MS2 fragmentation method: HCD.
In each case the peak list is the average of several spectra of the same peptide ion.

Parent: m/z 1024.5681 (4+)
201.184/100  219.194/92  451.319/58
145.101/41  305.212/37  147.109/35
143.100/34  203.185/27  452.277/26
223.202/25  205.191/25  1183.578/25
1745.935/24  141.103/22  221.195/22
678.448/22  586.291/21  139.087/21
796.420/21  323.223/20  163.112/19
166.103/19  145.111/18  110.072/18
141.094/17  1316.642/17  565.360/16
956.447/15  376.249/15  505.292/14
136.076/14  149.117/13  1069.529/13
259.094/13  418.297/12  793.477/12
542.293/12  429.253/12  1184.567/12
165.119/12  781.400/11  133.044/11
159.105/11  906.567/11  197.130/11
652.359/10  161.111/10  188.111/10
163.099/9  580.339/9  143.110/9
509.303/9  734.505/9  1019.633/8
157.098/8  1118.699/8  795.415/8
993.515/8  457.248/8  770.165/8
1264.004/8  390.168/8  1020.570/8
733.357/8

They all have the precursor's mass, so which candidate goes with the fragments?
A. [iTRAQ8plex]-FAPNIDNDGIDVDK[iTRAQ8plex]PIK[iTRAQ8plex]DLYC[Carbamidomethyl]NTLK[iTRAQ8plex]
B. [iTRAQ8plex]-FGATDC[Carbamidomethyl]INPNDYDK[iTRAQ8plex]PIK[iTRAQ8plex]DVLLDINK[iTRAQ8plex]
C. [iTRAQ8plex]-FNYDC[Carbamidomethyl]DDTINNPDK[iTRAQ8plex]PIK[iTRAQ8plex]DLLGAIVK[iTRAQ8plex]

B, [iTRAQ8plex]-FGATDC[Carbamidomethyl]INPNDYDK[iTRAQ8plex]PIK[iTRAQ8plex]DVLLDINK[iTRAQ8plex].

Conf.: high, 99%
Fragment matches: y1 at 451.319, y2 at 565.360, y3 at 678.448, y4 at 793.477, y5 at 906.567, y6 at 1019.633, y7 at 1118.699, y12^3+ at 770.165, b1 at 452.277, b2 at 509.303, b3 at 580.339, b5 at 796.420, b6 at 956.447, b7 at 1069.529, b8 at 1183.578, immonium C(cam) at 133.044, immonium Y at 136.076, tag ion at 305.212, b8 iso1 at 1184.567